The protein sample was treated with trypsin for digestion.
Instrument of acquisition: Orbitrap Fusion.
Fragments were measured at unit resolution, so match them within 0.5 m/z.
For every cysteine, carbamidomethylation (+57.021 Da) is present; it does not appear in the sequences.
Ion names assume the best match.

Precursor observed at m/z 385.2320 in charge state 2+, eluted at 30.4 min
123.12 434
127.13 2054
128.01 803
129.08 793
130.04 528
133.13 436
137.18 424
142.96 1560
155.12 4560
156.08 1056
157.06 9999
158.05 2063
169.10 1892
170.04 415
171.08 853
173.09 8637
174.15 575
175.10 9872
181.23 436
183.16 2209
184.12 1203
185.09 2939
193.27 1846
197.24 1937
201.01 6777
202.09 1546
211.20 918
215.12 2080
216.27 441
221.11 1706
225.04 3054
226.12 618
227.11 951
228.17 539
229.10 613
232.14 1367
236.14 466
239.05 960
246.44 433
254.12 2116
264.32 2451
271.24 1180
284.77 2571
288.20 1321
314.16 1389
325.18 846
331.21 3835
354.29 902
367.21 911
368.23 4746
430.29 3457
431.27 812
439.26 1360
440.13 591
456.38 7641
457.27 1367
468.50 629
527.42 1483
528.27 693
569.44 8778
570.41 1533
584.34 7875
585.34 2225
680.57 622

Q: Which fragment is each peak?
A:
y1: 175.10
y2: 288.20
y4: 456.38
y5: 569.44
b2: 201.01
b3: 314.16
y1-H2O: 157.06
y2-NH3: 271.24
y4-NH3: 439.26
y6-H2O: 680.57
b2-H2O: 183.16
a2: 173.09
b4-H2O or y3-H2O: 367.21
y4 isotope: 457.27
y5 isotope: 570.41

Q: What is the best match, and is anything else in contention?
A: AEIAPLR
Est. probability: 0.90